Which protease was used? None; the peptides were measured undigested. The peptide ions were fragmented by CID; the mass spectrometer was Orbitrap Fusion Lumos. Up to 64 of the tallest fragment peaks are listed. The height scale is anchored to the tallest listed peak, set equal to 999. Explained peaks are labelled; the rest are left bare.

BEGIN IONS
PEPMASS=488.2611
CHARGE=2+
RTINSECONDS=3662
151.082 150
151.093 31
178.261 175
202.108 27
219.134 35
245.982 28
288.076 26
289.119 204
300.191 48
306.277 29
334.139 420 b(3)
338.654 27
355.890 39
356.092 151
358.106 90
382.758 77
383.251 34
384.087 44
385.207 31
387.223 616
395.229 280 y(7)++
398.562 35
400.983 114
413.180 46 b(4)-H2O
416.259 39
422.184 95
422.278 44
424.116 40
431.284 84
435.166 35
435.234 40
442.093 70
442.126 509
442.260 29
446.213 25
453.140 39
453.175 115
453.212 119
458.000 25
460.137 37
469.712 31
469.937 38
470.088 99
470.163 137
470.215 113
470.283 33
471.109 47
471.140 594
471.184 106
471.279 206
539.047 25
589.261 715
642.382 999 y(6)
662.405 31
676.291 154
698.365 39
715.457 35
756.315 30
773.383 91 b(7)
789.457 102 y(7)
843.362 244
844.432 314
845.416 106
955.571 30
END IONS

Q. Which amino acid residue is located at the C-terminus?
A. Leucine or isoleucine (L/I).

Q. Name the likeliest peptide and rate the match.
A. DAFPDKVAI (prob. 0.90)

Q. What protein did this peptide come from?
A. Glycogen phosphorylase, muscle form (PYGM, P11217), residues 328 to 336 (not unique: other genes encoding it, 1).